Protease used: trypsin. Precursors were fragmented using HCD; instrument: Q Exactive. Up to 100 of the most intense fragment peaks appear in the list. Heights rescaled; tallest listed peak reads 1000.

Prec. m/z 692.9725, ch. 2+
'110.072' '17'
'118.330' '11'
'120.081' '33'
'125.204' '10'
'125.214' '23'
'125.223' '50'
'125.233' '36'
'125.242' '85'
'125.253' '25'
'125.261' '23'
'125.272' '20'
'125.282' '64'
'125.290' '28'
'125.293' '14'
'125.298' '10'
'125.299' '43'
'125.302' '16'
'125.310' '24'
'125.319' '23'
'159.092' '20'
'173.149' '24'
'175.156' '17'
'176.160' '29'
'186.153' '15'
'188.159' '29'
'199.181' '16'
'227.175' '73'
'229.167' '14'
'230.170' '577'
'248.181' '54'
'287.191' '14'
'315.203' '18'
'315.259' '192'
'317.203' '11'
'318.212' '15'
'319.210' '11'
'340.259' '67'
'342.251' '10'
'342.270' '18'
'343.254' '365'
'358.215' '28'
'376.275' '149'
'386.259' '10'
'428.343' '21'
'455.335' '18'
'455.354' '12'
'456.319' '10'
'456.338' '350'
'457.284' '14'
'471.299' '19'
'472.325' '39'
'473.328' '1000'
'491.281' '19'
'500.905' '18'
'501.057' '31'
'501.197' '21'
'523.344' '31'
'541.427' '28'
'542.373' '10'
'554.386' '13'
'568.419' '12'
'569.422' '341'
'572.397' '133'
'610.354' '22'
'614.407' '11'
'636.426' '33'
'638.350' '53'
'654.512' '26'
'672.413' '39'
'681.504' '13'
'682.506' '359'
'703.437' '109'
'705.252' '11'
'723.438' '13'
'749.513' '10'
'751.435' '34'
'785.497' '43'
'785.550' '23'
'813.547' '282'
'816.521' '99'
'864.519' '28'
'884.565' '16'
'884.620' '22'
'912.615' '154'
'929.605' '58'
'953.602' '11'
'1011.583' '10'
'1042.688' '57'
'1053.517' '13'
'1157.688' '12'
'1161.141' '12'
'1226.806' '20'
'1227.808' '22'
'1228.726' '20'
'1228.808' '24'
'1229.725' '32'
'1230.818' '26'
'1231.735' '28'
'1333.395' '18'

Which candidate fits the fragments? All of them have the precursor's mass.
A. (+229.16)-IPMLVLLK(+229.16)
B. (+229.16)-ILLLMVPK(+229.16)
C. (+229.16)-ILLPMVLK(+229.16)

Option B. The b and y ion matches total 4 for A, 13 for B and 7 for C.

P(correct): 99%
Matched peaks: 473.328 -> y2+; 230.170 -> whole tag; 343.254 -> b1+; 682.506 -> b4+; 456.338 -> b2+; 569.422 -> b3+; 813.547 -> b5+; 315.259 -> a1+; 912.615 -> b6+; 376.275 -> y1+; 572.397 -> y3+; 703.437 -> y4+; 816.521 -> y5+; 227.175 -> int. LL; 340.259 -> int. LLL; 929.605 -> y6+; 1042.688 -> y7+; 541.427 -> a3+; 358.215 -> int. LLM; 654.512 -> a4+; 785.550 -> a5+; 884.620 -> a6+; 428.343 -> a2+; 471.299 -> int. LLLM; 199.181 -> int. LL-CO; 457.284 -> int. LLMV; 554.386 -> y3-H2O+
Likely also present: (+229.16)-GFGFILFK(+229.16) [z=2] - 491.281 -> b3+; 523.344 -> y2+; 636.426 -> y3+; 638.350 -> b4+; 749.513 -> y4+; 751.435 -> b5+; 864.519 -> b6+; 953.602 -> y6+; 1011.583 -> b7+